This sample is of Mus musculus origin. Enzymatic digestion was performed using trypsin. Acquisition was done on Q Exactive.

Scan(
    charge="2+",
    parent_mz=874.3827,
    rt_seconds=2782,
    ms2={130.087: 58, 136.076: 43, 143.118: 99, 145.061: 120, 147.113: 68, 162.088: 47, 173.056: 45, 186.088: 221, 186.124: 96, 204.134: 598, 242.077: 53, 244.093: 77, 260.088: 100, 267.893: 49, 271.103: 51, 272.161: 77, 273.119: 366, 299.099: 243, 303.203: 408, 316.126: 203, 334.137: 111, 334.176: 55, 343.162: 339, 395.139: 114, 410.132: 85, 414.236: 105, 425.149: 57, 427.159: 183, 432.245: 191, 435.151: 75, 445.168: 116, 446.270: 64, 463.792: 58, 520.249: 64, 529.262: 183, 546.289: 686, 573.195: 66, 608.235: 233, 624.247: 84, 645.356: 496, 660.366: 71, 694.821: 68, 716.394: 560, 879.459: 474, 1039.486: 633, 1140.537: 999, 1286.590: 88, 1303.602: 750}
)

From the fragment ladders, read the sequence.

The neutral mass of the precursor (m/z 874.3827, 2+) is 1746.751 Da.

y series, C-terminal end first, starting from the mass of water plus a proton (19.018):
y1 147.113: +128.095 = K
y2 204.134: +57.021 = G
y3 303.203: +99.069 = V
y4 432.245: +129.042 = E
y5 546.289: +114.044 = N
y6 645.356: +99.067 = V
y7 716.394: +71.038 = A
y8 879.459: +163.065 = Y
y9 1039.486: +160.027 = C(+57.02)
y10 1140.537: +101.051 = T
y11 1303.602: +163.065 = Y
Remainder from the last y ion to MH+: 444.16 = an unresolved gap

Beginning at a proton (1.007), read the b ions from the N-terminus:
b2 173.056: +172.049 = maybe D + G; order not shown
b3 260.088: +87.032 = S
b5 445.168: +185.080 = maybe A + N, or G + Q; order not shown
b6 608.235: +163.067 = Y

The steps fix [172.049 Da]S[185.080 Da]YTC(+57.02)YAVNEVGK, where a mass stands for residues that they leave open.

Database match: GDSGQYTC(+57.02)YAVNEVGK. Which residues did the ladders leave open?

172.049 = GD (calculated 172.048)
185.080 = GQ (calculated 185.080)
The whole peptide comes to 1746.752 Da, against 1746.751 measured.

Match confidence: 0.99
Fragment assignments:
mz,ion
130.087,y1-NH3
136.076,Imm-Y
145.061,a2
147.113,y1
173.056,b2
186.088,int GQ
186.124,y2-H2O
204.134,y2
242.077,b3-H2O
244.093,int NE
260.088,b3
273.119,int SGQ
299.099,b4-H2O
303.203,y3
334.176,int YAV
343.162,int VNE
395.139,int C(+57.02)YA
414.236,y4-H2O
425.149,int YTC(+57.02)
427.159,b5-H2O
432.245,y4
445.168,b5
520.249,y9^2
529.262,y5-NH3
546.289,y5
608.235,b6
645.356,y6
716.394,y7
879.459,y8
1039.486,y9
1140.537,y10
1303.602,y11